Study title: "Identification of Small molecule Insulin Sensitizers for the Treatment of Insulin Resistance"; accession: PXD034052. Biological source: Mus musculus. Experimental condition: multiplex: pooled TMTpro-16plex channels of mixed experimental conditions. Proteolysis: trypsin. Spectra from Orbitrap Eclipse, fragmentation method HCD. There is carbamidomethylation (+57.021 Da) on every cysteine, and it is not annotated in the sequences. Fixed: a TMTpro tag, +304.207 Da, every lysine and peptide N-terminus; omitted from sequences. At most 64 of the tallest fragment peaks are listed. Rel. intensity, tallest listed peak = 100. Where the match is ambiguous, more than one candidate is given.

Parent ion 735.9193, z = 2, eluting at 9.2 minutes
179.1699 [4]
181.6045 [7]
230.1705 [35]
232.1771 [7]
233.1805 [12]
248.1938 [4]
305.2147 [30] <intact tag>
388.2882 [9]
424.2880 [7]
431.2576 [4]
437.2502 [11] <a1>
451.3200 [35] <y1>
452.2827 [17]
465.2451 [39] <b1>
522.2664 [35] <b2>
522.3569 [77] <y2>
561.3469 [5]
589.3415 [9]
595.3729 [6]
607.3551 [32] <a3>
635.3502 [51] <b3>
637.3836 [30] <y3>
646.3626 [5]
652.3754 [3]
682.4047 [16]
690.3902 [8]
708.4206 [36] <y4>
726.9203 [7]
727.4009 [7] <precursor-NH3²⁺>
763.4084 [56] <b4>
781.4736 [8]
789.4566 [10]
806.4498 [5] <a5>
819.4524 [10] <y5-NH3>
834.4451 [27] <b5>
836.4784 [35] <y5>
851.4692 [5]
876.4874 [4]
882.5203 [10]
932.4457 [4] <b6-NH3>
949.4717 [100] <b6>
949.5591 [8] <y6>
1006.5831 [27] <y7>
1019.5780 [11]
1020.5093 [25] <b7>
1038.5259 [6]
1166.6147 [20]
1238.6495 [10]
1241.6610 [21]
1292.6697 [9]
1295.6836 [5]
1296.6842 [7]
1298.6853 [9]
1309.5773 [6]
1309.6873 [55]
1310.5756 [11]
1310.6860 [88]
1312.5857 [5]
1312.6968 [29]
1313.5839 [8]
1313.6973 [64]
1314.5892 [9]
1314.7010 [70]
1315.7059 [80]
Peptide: CGIQADAK
Chance of being right: 99%
Monoisotopic mass: 1469.8157 Da
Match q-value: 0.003
Order not fixed by the main ion series: none